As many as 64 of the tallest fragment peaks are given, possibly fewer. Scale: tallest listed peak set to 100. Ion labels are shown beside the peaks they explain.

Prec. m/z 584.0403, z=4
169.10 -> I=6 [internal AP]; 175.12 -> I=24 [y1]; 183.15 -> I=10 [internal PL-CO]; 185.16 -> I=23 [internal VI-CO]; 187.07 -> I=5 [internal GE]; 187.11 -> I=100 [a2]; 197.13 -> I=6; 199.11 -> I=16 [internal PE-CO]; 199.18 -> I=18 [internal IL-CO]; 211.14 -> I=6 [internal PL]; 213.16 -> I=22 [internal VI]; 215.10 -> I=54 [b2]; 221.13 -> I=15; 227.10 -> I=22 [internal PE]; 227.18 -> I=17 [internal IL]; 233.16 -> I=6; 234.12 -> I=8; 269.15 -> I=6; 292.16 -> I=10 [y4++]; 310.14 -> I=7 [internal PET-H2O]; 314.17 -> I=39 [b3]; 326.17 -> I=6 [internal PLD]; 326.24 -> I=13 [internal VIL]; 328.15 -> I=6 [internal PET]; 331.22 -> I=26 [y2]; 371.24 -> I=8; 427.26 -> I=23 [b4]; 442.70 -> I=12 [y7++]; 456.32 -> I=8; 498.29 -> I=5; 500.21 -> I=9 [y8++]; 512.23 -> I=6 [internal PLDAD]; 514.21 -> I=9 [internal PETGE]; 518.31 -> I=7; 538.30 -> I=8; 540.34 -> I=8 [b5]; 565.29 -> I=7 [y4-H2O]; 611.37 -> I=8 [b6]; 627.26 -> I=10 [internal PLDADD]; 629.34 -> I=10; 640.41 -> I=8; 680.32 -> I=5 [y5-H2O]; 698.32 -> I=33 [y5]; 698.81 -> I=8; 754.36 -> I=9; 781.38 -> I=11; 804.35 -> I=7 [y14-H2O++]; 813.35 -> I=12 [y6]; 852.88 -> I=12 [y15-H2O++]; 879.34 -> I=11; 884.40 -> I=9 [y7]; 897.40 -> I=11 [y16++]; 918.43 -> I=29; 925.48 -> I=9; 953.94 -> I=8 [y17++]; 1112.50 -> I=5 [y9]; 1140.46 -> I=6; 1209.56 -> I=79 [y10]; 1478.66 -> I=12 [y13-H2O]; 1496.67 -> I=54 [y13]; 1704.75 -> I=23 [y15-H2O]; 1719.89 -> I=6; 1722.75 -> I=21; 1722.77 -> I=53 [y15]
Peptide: DVVILAPETGEPLDADDHDRR
Conf.: 99%
Modified residues: none
Formula: C98H157N29O37
Monoisotopic mass: 2332.1295 Da
Backbone bonds with an ion: 15 of 20
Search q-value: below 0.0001
From protein: Xylosidase/arabinosidase (SMACR_06817, A0A8S8ZLJ4)
Position in protein: 206-226
Residues whose order the peaks leave open: D1-V2, P7-E8, T9-E11, H18-D19

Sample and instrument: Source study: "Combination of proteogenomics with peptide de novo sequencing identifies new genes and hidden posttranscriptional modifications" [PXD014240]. Organism of origin: Sordaria macrospora. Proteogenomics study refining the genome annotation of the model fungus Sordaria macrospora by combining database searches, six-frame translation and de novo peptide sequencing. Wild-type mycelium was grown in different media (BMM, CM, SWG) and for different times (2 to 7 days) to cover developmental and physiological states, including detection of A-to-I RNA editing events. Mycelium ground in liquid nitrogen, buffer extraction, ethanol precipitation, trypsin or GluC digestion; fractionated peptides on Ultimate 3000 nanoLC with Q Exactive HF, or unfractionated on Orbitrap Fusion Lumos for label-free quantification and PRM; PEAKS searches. Experimental condition: strain: R19027 (wild type); genotype: wild type; genome: PRJNA391581; material: mycelium; time: 7 days; medium: BMM liquid medium; method: trypsin digestion, pH 8. Protease used: trypsin.